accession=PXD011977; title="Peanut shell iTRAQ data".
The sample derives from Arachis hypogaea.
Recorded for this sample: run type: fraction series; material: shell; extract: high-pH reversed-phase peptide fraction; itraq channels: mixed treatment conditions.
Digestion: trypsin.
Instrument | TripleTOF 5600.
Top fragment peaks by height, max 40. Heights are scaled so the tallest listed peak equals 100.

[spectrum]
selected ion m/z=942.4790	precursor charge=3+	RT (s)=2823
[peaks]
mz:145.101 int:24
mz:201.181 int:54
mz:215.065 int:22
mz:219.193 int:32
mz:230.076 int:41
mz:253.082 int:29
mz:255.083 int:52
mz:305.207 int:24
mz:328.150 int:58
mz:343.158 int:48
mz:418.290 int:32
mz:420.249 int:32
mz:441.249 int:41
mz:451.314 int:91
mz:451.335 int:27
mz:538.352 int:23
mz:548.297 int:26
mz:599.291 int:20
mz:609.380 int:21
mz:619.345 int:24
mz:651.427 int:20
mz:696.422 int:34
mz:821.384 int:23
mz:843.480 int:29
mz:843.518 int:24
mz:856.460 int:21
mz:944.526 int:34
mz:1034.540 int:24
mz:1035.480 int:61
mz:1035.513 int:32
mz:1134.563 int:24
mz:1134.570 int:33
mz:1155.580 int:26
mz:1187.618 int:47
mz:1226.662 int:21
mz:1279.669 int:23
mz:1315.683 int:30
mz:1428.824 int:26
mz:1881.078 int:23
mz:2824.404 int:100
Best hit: [+304.2054]-DQASDVDVLLADADGTFHSIK[+304.2054] (confidence 90%)
Modified residues: an iTRAQ 8-plex tag on the N-terminus and an iTRAQ 8-plex tag on K21
Elemental formula: C109[13C]14H197N31[15N]2O42
Calculated mass: 2824.4704 Da
Precursor error: -19.5 ppm
Intensity explained: 21%
Bonds covered: 7 of 20
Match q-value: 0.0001
Order taken from the database: D1-Q2, A3-D5, V6-D7, L9-D12, A13-H18, S19-I20
Marked peaks: 451.31: y1+ | 651.43: y3+ | 1279.67: y9+ | 548.30: b2+ | 821.38: b5+ | 1035.48: b7+ | 1134.56: b8+ | 305.21: tag ion